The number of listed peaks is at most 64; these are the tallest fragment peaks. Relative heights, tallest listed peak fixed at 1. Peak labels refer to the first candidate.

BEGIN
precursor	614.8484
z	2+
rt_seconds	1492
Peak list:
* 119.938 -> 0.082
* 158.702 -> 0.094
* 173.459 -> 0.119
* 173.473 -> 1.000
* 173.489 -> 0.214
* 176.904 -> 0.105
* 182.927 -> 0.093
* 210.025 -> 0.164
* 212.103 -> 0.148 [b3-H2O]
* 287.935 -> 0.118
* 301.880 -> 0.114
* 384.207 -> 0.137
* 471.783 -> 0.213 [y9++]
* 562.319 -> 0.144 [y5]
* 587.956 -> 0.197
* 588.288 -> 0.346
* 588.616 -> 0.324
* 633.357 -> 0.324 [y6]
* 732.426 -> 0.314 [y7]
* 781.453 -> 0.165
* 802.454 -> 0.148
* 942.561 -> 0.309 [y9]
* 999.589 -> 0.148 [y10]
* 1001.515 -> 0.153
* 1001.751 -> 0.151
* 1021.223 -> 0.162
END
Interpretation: ASAGPLVASQTVK 0.90
PTMs: none | Elemental formula: C53H93N15O18 | Intensity explained: 29% | Bonds covered: 5 of 12 | Protein: Proteasome subunit beta (pts1, B6K889) | Residues: 81-93 | Species: Schizosaccharomyces japonicus | Order not fixed by the main ion series: A1-A3, P5-L6, S9-K13

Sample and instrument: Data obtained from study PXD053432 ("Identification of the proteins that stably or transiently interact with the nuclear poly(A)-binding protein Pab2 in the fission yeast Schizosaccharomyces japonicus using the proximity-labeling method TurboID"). In terms of species, the sample is from Schizosaccharomyces japonicus. Conditions of this sample: material: vegetative cells; genotype: Pab2-TurboID fusion; treatment: bait: Pab2-TurboID proximity labeling; extract: streptavidin enrichment of biotinylated proteins. The digestion used trypsin. Note that the data were acquired on Orbitrap Fusion with HCD fragmentation.